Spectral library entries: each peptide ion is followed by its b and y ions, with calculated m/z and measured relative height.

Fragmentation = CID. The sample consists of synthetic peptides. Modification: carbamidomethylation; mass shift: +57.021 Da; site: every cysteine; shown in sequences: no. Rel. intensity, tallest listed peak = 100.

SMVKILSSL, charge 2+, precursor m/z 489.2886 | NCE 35
219.134; 40 <y2>
306.166; 47 <y3>
318.148; 11 <b3>
380.225; 2 <b7(2+)>
419.250; 5 <y4>
423.741; 23 <b8(2+)>
446.243; 8 <b4>
532.334; 7 <y5>
559.327; 7 <b5>
660.429; 28 <y6>
672.411; 94 <b6>
759.497; 100 <y7>
846.475; 16 <b8>

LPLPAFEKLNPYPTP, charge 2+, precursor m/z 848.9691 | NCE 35
314.171; 5 <y3>
324.228; 5 <b3>
421.281; 1 <b4>
492.318; 1 <b5>
505.308; 1 <b9(2+)>
574.287; 10 <y5>
610.856; 2 <b11(2+)>
639.386; 4 <b6>
687.359; 31 <y12(2+)>
688.330; 8 <y6>
692.387; 11 <b12(2+)>
740.914; 9 <b13(2+)>
743.901; 21 <y13(2+)>
768.429; 17 <b7>
791.437; 100 <b14(2+)>
792.427; 49 <y14(2+)>
801.414; 17 <y7>
929.509; 4 <y8>
1009.608; 6 <b9>
1058.552; 7 <y9>
1123.651; 27 <b10>
1205.620; 6 <y10>
1220.704; 2 <b11>
1276.657; 5 <y11>
1373.710; 53 <y12>
1383.767; 46 <b12>
1581.868; 2 <b14>

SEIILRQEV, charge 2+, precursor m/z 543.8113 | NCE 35
217.082; 28 <b2>
247.129; 4 <y2>
266.148; 2 <y4(2+)>
330.166; 40 <b3>
356.721; 8 <b6(2+)>
375.187; 10 <y3>
420.751; 7 <b7(2+)>
435.774; 26 <y7(2+)>
443.250; 36 <b4>
485.272; 100 <b8(2+)>
500.295; 3 <y8(2+)>
531.289; 36 <y4>
556.334; 14 <b5>
644.373; 58 <y5>
712.435; 30 <b6>
757.457; 51 <y6>
840.494; 21 <b7>
870.541; 30 <y7>
969.536; 10 <b8>

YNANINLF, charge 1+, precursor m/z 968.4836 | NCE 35
349.151; 3 <b3>
393.213; 3 <y3>
463.194; 6 <b4>
506.297; 2 <y4>
576.278; 42 <b5>
620.340; 2 <y5>
690.321; 20 <b6>
691.377; 9 <y6>
803.405; 100 <b7>

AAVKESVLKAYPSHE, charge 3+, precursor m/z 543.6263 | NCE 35
185.626; 4 <b4(2+)>
186.579; 6 <y3(2+)>
235.106; 4 <y4(2+)>
242.150; 22 <b3>
285.119; 27 <y2>
316.637; 16 <y5(2+)>
343.198; 10 <b7(2+)>
352.156; 4 <y6(2+)>
370.245; 10 <b4>
372.151; 12 <y3>
399.740; 12 <b8(2+)>
416.203; 37 <y7(2+)>
463.787; 10 <b9(2+)>
469.204; 100 <y4>
472.745; 29 <y8(2+)>
499.287; 73 <b5>
565.796; 18 <y10(2+)>
580.837; 22 <b11(2+)>
586.320; 10 <b6>
629.364; 16 <b12(2+)>
630.317; 33 <y11(2+)>
632.267; 55 <y5>
672.880; 65 <b13(2+)>
685.388; 63 <b7>
694.364; 94 <y12(2+)>
703.305; 96 <y6>
741.409; 57 <b14(2+)>
743.899; 69 <y13(2+)>
779.417; 4 <y14(2+)>
798.472; 67 <b8>
831.400; 29 <y7>
926.567; 8 <b9>
944.484; 2 <y8>

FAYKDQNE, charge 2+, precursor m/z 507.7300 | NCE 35
148.060; 2 <y1>
219.113; 47 <b2>
262.103; 9 <y2>
382.176; 12 <b3>
390.162; 4 <y3>
398.677; 4 <y6(2+)>
434.203; 18 <b7(2+)>
625.298; 6 <b5>
633.284; 23 <y5>
753.357; 15 <b6>
796.347; 100 <y6>
867.384; 26 <y7>

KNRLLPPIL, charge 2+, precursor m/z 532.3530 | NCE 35
245.186; 1 <y2>
342.239; 4 <y3>
361.737; 2 <b6(2+)>
410.264; 19 <b7(2+)>
439.292; 72 <y4>
466.806; 100 <b8(2+)>
512.330; 2 <b4>
625.414; 66 <b5>
722.467; 5 <b6>
932.604; 1 <b8>
935.604; 3 <y8>